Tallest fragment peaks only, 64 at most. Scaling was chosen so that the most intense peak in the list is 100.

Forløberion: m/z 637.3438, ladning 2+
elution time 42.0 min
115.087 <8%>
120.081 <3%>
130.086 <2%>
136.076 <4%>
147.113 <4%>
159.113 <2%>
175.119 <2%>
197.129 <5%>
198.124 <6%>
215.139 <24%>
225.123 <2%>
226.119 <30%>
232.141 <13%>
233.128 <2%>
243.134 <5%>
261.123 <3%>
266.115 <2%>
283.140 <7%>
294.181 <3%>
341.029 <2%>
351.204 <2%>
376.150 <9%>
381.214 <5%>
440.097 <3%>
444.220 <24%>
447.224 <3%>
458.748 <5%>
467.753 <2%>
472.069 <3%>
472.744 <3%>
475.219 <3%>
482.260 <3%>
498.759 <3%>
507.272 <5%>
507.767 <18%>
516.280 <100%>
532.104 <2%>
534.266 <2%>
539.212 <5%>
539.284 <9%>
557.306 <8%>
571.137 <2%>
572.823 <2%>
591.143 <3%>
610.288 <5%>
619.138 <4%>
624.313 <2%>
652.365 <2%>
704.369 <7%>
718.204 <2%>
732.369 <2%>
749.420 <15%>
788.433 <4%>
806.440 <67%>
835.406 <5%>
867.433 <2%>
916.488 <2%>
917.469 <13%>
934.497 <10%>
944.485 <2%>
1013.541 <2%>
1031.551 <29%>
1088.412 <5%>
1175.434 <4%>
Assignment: ELPQGPLGTSFK
Conf.: secure
Formula: C58H92N14O18 | Precursor mass error: +1.3 ppm | Bonds covered: 11 of 11 | Source protein: Thioredoxin-interacting protein (TXNIP, Q9H3M7) | Protein positions: 104-115 | Neutral mass: 1272.673 Da | Stretches of unproven order: none
Fragment assignments:
516.280: y(10)²⁺
806.440: y(8)
226.119: int. PQ
1031.551: y(10)
215.139: a(2)
507.767: y(10)-NH3²⁺
749.420: y(7)
917.469: y(9)-NH3
934.497: y(9)
539.284: y(5)
283.140: int. PQG
198.124: int. PQ-CO
458.748: y(9)-H2O²⁺
507.272: y(10)-H2O²⁺
381.214: y(3)
243.134: b(2)
147.113: y(1)
788.433: y(8)-H2O
482.260: y(4)
294.181: y(2)
120.081: Imm-F
652.365: y(6)
130.086: y(1)-NH3
1013.541: y(10)-H2O
467.753: y(9)²⁺
916.488: y(9)-H2O
225.123: b(2)-H2O
572.823: y(11)²⁺

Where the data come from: The sample under study is from Homo sapiens. The experiment used HCD for fragmentation.